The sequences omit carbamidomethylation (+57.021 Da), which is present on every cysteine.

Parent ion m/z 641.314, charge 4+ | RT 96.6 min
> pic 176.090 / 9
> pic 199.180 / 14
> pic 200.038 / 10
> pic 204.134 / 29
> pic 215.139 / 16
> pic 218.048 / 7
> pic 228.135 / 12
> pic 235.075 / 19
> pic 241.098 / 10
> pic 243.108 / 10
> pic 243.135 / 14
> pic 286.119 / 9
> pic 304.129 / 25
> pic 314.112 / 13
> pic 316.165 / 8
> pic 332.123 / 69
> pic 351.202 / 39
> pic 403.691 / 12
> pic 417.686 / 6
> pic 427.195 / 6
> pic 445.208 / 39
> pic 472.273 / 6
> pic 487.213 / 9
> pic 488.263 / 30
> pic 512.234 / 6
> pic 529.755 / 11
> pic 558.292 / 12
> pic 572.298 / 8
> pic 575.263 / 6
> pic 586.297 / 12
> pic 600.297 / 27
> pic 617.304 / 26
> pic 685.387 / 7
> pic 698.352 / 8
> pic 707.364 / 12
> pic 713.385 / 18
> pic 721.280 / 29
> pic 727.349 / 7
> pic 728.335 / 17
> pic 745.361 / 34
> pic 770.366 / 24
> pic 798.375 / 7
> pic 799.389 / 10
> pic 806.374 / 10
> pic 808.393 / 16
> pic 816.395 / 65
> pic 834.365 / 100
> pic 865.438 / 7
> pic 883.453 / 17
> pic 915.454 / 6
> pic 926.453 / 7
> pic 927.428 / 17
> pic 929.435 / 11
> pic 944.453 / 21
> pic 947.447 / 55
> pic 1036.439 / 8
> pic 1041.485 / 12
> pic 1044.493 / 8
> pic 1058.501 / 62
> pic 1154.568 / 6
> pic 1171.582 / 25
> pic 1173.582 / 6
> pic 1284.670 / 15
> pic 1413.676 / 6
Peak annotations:
204.134  y2 +GK
351.202  y3 +F
488.263  y4 +H
617.304  y5 +E
745.361  y6 +Q
816.395  y7 +A
944.453  y8 +Q
1058.501  y9 +N
529.755  y9++
1171.582  y10 +L
586.297  y10++
1284.670  y11 +L
707.364  y12++ +E
808.393  y13++ +W[Oxidation]
235.075  b2 +SM[Oxidation]
721.280  b7
834.365  b8 +L
417.686  b8++
947.447  b9 +I
575.263  b10++ +W[Oxidation]
727.349  y6-H2O
728.335  y6-NH3
926.453  y8-H2O
927.428  y8-NH3
1041.485  y9-NH3
1154.568  y10-NH3
698.352  y12-H2O++
770.366  b8-CH4SO
883.453  b9-CH4SO
929.435  b9-H2O
806.374  a8
215.139  int EL-CO
228.135  int LN
243.108  int NQ
243.135  int EL
304.129  int W[Oxidation]E-CO
314.112  int W[Oxidation]E-H2O
316.165  int IW[Oxidation]
332.123  int W[Oxidation]E
427.195  int IW[Oxidation]E-H2O
445.208  int IW[Oxidation]E
558.292  int LIW[Oxidation]E
Best match: SM[Oxidation]GGKEDLIW[Oxidation]ELLNQAQEHFGK, probable
Formula: C112H172N30O37S | Calculated mass: 2561.2220 Da | Intensity explained: 82% | Bond coverage: 15 of 21 | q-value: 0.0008 | Protein: Serotransferrin (TF, P02787) | Protein positions: 274-295 | Observed mass: 2561.227 Da | Stretches of unproven order: S1-M2, G3-D7, G21-K22

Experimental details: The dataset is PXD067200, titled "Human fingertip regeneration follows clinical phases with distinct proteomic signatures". The specimen is from Homo sapiens. Sample details: material: wound fluid; clinical group: fingertip amputation wound; treatment: silicone finger cap. The peptides come from proteins digested with trypsin. Instrument of acquisition: Q Exactive HF.